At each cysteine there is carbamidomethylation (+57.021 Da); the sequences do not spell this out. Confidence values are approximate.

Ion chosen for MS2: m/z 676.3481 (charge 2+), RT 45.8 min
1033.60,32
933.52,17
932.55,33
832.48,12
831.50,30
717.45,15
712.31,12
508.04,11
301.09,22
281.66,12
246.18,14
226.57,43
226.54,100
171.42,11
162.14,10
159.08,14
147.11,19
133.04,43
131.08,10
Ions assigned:
- y1 +K, 147.11
- y2 +V, 246.18
- y7, 717.45
- y8 +N, 831.50
- y9 +T, 932.55
- y10 +T, 1033.60
- b2 +AS, 159.08
- b3-18, 301.09
- a2, 131.08
- imm(C(cam)), 133.04
What it could be:
* ASCTTNSIASIVK [firm]
Mods: only the fixed ones
Precursor mass error: +0.2 ppm
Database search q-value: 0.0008

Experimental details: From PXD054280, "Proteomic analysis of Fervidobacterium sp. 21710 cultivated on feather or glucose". Sample conditions: organism: Fervidobacterium sp; strain: DSM 21710; genome: CP126500. Protein cleavage by trypsin. MS used: Orbitrap Exploris 480.